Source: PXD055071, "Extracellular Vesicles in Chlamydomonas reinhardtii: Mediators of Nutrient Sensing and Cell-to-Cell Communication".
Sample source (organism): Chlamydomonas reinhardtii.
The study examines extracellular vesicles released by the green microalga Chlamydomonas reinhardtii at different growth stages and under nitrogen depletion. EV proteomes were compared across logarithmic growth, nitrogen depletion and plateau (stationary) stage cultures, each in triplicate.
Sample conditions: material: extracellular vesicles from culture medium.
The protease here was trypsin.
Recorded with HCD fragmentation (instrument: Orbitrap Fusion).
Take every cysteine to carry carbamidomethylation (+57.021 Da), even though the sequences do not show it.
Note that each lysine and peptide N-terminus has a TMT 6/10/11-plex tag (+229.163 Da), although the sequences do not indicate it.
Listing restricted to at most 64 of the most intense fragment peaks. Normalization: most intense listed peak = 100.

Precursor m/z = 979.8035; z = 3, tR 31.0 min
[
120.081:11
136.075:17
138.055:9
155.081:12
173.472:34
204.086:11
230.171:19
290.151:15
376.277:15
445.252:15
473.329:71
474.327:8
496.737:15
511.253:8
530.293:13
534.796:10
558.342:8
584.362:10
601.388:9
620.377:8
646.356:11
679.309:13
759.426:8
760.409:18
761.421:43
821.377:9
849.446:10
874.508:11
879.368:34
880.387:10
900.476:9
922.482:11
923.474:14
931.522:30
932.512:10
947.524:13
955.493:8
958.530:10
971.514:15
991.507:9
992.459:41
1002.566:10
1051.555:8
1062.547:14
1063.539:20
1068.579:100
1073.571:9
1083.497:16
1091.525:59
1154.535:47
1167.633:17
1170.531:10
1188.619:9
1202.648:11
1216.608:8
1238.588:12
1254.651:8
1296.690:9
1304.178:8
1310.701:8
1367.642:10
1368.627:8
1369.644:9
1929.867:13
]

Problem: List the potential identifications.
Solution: GSDTCELVFENCEVPAENVLGGVGR (prob. 0.99)

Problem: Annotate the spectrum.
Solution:
ion	m/z
Imm-F	120.08
tag ion	230.17
y5	445.25
internal PAENV	511.25
y11(2+)	534.80
y6	558.34
b6	879.37
y9	900.48
y10	971.51
b7	992.46
y11-NH3	1051.56
y11	1068.58
b8	1091.53
y12	1167.63
b9	1238.59
y13	1296.69
b10	1367.64

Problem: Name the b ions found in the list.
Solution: b6, b7, b8, b9 and b10.